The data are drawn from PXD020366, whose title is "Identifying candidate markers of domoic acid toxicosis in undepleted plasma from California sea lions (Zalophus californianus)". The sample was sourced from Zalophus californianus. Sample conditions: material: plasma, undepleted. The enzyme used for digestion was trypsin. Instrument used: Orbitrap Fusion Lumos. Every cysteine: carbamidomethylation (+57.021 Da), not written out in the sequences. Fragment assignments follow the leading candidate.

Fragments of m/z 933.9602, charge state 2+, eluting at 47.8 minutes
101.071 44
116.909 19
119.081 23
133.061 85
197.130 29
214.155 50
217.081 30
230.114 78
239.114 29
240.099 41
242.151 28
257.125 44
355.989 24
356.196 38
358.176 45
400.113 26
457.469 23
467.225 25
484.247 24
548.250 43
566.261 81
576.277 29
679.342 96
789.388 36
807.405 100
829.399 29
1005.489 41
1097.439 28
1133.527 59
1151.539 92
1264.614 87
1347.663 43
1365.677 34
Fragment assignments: 807.405 = b7 | 679.342 = b6 | 1151.539 = b10 | 1264.614 = b11 | 133.061 = y1 | 566.261 = b5 | 230.114 = int(TQ) | 1133.527 = b10-H2O | 214.155 = int(LQ-CO) | 358.176 = int(TQQ) | 257.125 = int(QQ) | 101.071 = imm Q | 548.250 = b5-H2O | 1347.663 = b12-H2O | 1005.489 = b9-NH3 | 356.196 = y3-H2O | 789.388 = b7-H2O | 1365.677 = b12 | 217.081 = int(SE) | 576.277 = b10++ | 242.151 = int(LQ)
Leading candidate: EAVEHLQQSELTQQLN
Assignment confidence: very likely, 90%
PTMs: none
Elemental formula: C78H127N23O30
Share of listed intensity explained: 79%
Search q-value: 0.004
Precursor neutral mass: 1865.906 Da
Cleavage: one end was not made by the enzyme